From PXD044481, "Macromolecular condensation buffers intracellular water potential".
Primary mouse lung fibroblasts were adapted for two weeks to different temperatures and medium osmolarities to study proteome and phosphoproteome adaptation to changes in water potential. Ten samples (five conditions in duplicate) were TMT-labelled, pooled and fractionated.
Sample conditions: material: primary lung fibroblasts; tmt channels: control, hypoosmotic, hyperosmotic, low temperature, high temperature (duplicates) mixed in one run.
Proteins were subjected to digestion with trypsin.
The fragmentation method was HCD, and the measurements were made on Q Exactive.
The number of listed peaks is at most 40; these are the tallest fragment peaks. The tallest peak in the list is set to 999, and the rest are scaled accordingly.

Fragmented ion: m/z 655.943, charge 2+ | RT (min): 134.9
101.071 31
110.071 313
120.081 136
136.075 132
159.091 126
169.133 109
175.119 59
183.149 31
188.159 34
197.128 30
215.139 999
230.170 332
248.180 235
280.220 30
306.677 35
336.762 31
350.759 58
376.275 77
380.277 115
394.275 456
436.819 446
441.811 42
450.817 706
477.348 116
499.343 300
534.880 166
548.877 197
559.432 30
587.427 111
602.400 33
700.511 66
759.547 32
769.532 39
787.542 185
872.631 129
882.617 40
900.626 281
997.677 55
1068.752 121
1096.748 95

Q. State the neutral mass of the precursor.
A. (m/z − 1.00728) × 2 = 1309.871 Da.

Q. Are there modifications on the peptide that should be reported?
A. Reportable modification: yes; a TMT 6/10/11-plex tag on the N-terminus and a TMT 6/10/11-plex tag on K1.

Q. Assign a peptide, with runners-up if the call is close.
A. (+229.16)-K(+229.16)LSLPVPV (near certain, 99%)

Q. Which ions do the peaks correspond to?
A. y2-H2O (197.128); y2 (215.139); whole tag (230.170); b4-H2O²⁺ (441.811); b4²⁺ (450.817); b5²⁺ (499.343); b6²⁺ (548.877); a1 (559.432); b1 (587.427); b2 (700.511); a3 (759.547); b3-H2O (769.532); b3 (787.542); a4 (872.631); b4-H2O (882.617); b4 (900.626); b5 (997.677); a6 (1068.752); b6 (1096.748)

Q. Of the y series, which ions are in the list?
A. y2.